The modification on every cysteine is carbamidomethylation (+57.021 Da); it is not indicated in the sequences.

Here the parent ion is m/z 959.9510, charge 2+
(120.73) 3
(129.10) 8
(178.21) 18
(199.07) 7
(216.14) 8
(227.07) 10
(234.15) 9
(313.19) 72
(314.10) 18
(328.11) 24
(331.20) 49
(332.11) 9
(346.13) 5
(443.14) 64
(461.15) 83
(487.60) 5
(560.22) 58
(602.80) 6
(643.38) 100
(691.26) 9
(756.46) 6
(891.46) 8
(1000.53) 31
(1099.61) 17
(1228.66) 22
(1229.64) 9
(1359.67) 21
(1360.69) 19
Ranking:
- (ac)-SDTDVMEVDEIPSKPSK, confident, 99%
Theoretical neutral mass: 1917.8877 Da; Bonds covered: 10 of 16; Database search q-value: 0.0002; Precursor neutral mass: 1917.887 Da
Identified fragments: y6 (643.38); b4 (461.15); y3-H2O (313.19); b4-H2O (443.14); b5 (560.22); y3 (331.20); y9 (1000.53); b3-H2O (328.11); y11 (1228.66); y12 (1359.67); internal-DTD-H2O (314.10); y10 (1099.61); b2-H2O (227.07); internal-DTD (332.11); y2 (234.15); b6 (691.26); y1-H2O (129.10); y2-H2O (216.14); y7 (756.46); b3 (346.13)

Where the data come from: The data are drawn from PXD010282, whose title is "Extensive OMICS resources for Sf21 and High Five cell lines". The study's record names Spodoptera frugiperda and Trichoplusia ni. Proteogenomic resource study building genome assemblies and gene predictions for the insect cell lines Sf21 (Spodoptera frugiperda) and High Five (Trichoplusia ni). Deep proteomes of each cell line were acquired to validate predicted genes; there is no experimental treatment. Conditions of this sample: strain: High Five; material: cells; extract: tryptic peptides, high pH reversed-phase prefractionated; method: MaxQuant Andromeda peak list, HCD FTMS. Digested with trypsin. Peaks come from MaxQuant's processed lists, in which most multiply charged fragments are given as 1+.